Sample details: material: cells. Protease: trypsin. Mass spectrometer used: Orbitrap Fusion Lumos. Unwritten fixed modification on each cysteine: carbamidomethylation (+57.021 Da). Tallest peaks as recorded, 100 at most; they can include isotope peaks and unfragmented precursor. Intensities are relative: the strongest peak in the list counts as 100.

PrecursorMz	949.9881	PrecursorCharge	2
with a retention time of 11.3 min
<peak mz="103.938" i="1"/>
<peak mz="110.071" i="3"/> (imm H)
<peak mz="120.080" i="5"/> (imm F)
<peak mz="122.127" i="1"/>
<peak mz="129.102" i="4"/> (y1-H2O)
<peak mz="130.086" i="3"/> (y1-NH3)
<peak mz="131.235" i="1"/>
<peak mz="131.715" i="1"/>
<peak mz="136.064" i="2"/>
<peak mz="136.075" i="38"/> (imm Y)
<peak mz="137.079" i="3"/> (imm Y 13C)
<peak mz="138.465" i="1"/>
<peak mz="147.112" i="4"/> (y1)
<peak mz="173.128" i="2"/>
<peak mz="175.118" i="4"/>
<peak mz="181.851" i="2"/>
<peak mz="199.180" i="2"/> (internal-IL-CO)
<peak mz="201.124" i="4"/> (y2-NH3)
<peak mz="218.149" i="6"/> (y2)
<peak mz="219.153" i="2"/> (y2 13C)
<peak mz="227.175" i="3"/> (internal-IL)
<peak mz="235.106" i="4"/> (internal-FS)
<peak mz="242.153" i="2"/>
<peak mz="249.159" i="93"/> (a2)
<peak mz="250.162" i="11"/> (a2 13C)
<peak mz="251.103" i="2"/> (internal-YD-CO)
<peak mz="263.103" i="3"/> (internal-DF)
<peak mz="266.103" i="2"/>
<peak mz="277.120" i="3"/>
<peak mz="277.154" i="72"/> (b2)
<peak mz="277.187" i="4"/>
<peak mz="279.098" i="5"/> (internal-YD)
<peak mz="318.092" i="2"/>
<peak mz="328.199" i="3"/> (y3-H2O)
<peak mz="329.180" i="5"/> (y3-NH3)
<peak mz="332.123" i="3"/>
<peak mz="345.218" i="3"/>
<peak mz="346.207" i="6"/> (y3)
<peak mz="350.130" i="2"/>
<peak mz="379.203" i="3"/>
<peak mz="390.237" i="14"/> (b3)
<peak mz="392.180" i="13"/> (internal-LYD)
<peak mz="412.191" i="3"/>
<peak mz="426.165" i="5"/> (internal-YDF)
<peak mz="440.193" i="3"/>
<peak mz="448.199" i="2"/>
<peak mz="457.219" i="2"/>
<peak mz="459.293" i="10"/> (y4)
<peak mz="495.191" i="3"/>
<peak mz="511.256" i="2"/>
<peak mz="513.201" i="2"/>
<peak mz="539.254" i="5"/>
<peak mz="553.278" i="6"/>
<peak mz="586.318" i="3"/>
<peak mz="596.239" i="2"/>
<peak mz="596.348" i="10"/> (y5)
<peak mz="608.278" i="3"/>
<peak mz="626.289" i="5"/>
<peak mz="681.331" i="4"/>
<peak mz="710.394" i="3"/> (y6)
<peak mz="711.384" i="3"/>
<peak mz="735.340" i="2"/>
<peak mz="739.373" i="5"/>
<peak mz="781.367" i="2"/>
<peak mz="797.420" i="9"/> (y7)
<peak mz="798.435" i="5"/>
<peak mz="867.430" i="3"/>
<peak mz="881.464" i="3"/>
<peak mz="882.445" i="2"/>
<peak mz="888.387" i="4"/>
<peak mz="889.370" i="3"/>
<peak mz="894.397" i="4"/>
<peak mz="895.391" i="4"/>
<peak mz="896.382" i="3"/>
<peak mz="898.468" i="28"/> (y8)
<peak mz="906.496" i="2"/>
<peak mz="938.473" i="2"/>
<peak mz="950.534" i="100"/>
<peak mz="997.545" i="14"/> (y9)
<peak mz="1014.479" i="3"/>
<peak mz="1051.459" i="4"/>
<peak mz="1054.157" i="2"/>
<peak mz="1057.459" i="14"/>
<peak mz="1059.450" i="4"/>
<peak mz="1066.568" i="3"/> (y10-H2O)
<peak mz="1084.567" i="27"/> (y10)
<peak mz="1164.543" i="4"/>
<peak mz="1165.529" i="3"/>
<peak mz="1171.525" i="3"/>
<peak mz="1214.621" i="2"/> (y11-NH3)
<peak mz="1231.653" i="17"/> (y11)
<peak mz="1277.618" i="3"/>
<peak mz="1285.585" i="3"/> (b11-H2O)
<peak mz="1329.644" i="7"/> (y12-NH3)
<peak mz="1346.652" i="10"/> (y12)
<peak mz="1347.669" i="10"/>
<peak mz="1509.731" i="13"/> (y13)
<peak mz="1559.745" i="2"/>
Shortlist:
- YILYDFSVTSNHLQAK - secure
PTMs: none | Share of listed intensity explained: 62% | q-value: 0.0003